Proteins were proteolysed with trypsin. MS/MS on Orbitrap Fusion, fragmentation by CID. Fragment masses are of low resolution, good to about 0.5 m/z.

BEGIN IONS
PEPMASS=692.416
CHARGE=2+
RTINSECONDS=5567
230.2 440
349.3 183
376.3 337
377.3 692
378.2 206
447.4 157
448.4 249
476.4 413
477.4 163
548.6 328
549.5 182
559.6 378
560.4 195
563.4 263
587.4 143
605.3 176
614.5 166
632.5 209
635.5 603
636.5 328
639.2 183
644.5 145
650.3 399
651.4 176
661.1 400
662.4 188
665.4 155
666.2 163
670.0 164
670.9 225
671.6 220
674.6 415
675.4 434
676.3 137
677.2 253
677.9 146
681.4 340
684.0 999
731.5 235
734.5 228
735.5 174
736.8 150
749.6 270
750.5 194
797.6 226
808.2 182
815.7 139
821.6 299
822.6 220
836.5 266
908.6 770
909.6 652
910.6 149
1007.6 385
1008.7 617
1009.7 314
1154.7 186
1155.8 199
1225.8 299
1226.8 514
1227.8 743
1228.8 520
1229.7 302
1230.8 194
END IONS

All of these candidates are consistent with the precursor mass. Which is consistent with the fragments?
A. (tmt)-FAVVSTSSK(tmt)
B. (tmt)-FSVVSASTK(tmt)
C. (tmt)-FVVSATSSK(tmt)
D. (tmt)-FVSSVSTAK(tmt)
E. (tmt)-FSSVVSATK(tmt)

D, peptide (tmt)-FVSSVSTAK(tmt). Counting the matched b and y ions gives 6 for A, 10 for B, 8 for C, 15 for D and 11 for E.

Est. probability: 99%
Peak identities: y1 376.3, y2 447.4, y3 548.6, y4 635.5, y5 734.5, y6 821.6, y7 908.6, y8 1007.6, b1 377.3, b2 476.4, b3 563.4, b4 650.3, b5 749.6, b6 836.5, b8 1008.7, b4-18 632.5, b5-18 731.5, a1 349.3, a2 448.4, b1 M+1 378.2, b2 M+1 477.4, y4 M+1 636.5, b4 M+1 651.4, b8 M+1 1009.7